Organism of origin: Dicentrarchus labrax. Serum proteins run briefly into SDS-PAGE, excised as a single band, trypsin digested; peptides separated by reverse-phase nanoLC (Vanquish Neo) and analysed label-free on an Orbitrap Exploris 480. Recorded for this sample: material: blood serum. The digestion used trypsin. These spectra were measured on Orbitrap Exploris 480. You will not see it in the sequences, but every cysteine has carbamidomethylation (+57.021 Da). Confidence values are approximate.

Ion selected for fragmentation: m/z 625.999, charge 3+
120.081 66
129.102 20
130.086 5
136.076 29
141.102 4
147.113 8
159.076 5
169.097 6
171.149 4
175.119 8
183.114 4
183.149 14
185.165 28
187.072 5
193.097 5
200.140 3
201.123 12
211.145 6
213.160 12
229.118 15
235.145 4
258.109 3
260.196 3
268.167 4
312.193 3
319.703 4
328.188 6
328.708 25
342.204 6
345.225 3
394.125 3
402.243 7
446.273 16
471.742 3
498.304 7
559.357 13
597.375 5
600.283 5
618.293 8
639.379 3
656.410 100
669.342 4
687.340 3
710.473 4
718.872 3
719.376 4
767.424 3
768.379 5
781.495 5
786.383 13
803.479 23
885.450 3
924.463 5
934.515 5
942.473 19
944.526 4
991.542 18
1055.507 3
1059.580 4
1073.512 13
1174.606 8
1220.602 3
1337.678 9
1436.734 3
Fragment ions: 175.119 y1 | 345.225 y3 | 446.273 y4 | 559.357 y5 | 656.410 y6 | 328.708 y6++ | 803.479 y7 | 402.243 y7++ | 934.515 y8 | 991.542 y9 | 200.140 b2 | 618.293 b6 | 786.383 b8 | 885.450 b9 | 942.473 b10 | 471.742 b10++ | 1073.512 b11 | 639.379 y6-NH3 | 319.703 y6-H2O++ | 183.114 b2-NH3 | 600.283 b6-H2O | 768.379 b8-H2O | 924.463 b10-H2O | 1055.507 b11-H2O | 141.102 internal PA-CO | 159.076 internal GT | 169.097 internal PA | 183.149 internal PL-CO | 187.072 internal EG | 211.145 internal PL | 268.167 internal PAV | 312.193 internal PLT | 120.081 F immonium
Rank 1: AKMEGTPAVGMFPLTLGR
How sure: 99%
Modifications: none
Formula: C83H138N22O23S2
Monoisotopic mass: 1874.9747 Da
Intensity explained: 65%
Bonds covered: 11 of 17
Protein: N-acetylmuramoyl-L-alanine amidase (pglyrp2, A0A8P4G1N3)
Species: Dicentrarchus labrax
Neutral mass: 1874.975 Da
Order not shown by the fragments: A1-K2, M3-T6, P7-A8, L16-G17
Likely co-fragmented peptide: IVEVVYDDYALVHTIK, 3+, precursor 626.34. Ions: 147.113 y1 | 213.160 b2 | 260.196 y2 | 342.204 b3 | 498.304 y4 | 597.375 y5 | 781.495 y7 | 1059.580 y9 | 1174.606 y10 | 1337.678 y11